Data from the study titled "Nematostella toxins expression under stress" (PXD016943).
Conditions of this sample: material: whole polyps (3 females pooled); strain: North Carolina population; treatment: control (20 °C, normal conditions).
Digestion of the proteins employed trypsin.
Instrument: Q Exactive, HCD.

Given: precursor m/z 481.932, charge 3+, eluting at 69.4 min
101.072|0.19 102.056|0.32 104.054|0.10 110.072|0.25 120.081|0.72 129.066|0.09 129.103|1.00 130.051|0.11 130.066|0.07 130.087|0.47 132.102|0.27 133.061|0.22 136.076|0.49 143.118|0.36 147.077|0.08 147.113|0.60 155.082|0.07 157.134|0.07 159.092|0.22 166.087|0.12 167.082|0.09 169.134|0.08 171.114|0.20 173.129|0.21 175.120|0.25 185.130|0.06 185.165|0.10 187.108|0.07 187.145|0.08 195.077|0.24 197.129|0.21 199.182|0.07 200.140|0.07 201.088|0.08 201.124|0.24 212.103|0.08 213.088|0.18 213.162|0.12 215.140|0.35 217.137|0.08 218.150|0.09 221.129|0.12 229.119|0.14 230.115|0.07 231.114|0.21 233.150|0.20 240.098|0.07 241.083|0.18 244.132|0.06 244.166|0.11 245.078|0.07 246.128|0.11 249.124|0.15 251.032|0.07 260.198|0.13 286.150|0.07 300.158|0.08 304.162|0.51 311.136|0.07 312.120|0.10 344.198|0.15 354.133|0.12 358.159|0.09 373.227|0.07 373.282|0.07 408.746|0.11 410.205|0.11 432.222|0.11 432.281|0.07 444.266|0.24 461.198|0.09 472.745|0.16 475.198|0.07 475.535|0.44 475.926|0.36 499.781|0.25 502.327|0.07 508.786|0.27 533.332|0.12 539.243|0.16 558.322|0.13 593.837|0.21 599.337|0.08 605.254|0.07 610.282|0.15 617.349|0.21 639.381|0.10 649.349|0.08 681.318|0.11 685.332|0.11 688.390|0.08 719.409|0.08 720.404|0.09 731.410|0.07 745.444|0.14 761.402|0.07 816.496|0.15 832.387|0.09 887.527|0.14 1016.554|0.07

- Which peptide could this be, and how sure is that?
  QEAVEAAKDELLK (confidence 0.99)

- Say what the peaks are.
  a(1) 101.072 | E immonium 102.056 | y(1)-H2O 129.103 | y(1)-NH3 130.087 | y(1) 147.113 | y(3) 2+ 187.145 | a(2) 230.115 | b(2)-H2O 240.098 | b(2)-NH3 241.083 | y(2) 260.198 | internal-EAV 300.158 | b(3)-H2O 311.136 | b(3)-NH3 312.120 | internal-DEL 358.159 | y(6) 2+ 373.227 | y(3) 373.282 | y(7) 2+ 408.746 | b(4)-H2O 410.205 | y(8) 2+ 444.266 | parent-H2O 3+ 475.926 | y(9)-H2O 2+ 499.781 | y(4) 502.327 | y(9) 2+ 508.786 | b(5)-H2O 539.243 | y(10) 2+ 558.322 | y(11) 2+ 593.837 | y(5)-H2O 599.337 | b(6)-H2O 610.282 | y(5) 617.349 | y(12)-H2O 2+ 649.349 | b(7)-H2O 681.318 | y(6) 745.444 | y(7) 816.496 | y(8) 887.527 | y(9) 1016.554

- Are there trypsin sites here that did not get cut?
  No cut occurred after K8, so the count is 1.